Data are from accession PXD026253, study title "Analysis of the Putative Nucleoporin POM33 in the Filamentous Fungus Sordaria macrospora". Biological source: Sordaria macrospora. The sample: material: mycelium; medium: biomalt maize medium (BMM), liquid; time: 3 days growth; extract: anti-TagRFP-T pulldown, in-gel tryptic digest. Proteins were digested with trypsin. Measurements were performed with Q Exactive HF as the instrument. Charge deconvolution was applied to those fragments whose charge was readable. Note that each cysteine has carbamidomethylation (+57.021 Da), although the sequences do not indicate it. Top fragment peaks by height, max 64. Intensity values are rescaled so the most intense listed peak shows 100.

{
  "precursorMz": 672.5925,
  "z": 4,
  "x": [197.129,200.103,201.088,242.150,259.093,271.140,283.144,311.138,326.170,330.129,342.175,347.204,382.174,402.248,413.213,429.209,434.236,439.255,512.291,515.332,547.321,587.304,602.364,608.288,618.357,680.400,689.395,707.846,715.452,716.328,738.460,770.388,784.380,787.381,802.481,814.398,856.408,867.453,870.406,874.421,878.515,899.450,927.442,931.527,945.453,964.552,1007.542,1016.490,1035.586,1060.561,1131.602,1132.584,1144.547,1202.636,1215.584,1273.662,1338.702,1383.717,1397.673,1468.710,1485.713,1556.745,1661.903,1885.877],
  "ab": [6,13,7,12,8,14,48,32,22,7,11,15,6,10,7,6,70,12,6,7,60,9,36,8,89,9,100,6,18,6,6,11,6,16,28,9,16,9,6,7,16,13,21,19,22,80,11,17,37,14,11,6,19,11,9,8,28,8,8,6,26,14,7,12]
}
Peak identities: 347.204 = y3 +TAR, 434.236 = y4 +S, 547.321 = y5 +L, 618.357 = y6 +A, 689.395 = y7 +A, 802.481 = y8 +I, 931.527 = y9 +E, 1060.561 = y10 +E, 1131.602 = y11 +A, 1202.636 = y12 +A, 1273.662 = y13 +A, 867.453 = y26+++, 587.304 = b5, 787.381 = b7 +EA, 874.421 = b8 +S, 945.453 = b9 +A, 1016.490 = b10 +A, 1144.547 = b11 +Q, 1215.584 = b12 +A, 707.846 = b14++ +AQ, 1485.713 = b15 +A, 1556.745 = b16 +A, 814.398 = b17++ +A, 1885.877 = b19 +EE, 1383.717 = y14-H2O, 856.408 = b8-H2O, 927.442 = b9-H2O, 870.406 = b18-NH3++, 200.103 = internal AQ, 201.088 = internal EA, 259.093 = internal EE, 271.140 = internal AAQ, 330.129 = internal AEE, 342.175 = internal AAQA
Suggested sequence: SKEELEASAAQAAQAAAEEIAALSTAR - high, 99%
Mods: none
Formula: C111H187N33O44
Theoretical neutral mass: 2686.3410 Da
Error: -0.0 ppm
Source protein: MEI5 protein (SMACR_08410, A0A8S8ZLR3)
Neutral mass: 2686.341 Da
Residues the ladder does not order: K2-L5, E6-A7, A13-Q14, T25-R27